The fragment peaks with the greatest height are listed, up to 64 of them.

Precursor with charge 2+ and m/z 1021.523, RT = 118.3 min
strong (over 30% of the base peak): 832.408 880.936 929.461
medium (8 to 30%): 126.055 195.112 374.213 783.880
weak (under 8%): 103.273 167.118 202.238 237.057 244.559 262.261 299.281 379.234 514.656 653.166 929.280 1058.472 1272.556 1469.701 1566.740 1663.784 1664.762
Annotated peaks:
y17(2+) 832.41
y19(2+) 929.46
y18(2+) 880.94
y16(2+) 783.88
y3 374.21
PP internal 195.11
y17 1663.78
y10 1058.47
b4 379.23
y15 1469.70
b2-H2O 167.12
y16 1566.74
Candidate: LAPPPPPSGGLPGTENADQAR (fairly high, 90%)
Elemental formula: C88H140N26O30
Calculated mass: 2041.0229 Da
Cleavages seen: 7 of 20
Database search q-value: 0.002
Protein match: Uncharacterized protein (LOC112280626, A0A2K1KT03)
Precursor neutral mass: 2041.031 Da
Residues the ladder does not order: L1-A2, P7-L11, P12-D18, Q19-R21

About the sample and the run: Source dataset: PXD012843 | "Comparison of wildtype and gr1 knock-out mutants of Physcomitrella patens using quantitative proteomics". This sample is of Physcomitrium patens origin. Digestion was done with trypsin. Acquired on Q Exactive with HCD.